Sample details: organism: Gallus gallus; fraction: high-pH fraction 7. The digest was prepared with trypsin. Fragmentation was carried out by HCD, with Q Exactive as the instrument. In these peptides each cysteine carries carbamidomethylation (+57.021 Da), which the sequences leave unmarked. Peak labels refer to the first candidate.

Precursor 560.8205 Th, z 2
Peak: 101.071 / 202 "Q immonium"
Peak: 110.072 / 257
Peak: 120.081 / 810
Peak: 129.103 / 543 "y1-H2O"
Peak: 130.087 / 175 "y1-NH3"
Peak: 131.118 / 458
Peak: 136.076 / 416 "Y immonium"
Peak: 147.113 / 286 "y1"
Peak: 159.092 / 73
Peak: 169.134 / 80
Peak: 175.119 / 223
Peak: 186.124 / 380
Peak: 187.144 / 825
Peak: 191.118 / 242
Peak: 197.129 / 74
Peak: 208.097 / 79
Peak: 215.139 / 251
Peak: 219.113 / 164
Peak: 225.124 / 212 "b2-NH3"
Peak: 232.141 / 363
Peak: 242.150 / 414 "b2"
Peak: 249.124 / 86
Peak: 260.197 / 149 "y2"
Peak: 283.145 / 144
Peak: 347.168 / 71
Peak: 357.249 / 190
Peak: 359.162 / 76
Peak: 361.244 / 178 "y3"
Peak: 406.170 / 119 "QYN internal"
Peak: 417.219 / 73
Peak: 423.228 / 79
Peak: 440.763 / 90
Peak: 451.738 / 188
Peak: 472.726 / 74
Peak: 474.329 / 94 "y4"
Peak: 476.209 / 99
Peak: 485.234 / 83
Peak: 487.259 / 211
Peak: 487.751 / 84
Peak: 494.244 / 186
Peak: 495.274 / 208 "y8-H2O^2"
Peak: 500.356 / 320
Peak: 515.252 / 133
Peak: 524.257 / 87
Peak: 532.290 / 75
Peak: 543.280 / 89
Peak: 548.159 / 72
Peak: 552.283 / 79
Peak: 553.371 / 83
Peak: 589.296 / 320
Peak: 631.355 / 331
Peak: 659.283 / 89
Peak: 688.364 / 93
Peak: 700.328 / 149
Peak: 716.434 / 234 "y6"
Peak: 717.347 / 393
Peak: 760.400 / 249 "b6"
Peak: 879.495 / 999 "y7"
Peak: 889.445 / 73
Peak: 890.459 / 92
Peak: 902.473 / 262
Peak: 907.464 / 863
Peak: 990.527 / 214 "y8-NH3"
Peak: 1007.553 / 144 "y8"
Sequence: IQYNQLTLK
P(correct): 99%
Other possibilities: n/a
PTMs: none | Elemental formula: C51H85N13O15 | Precursor error: -2.1 ppm | Intensity explained: 33% | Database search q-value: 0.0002 | Neutral mass: 1119.626 Da | Cleavage: one end was not made by the enzyme | Order not fixed by the main ion series: N4-Q5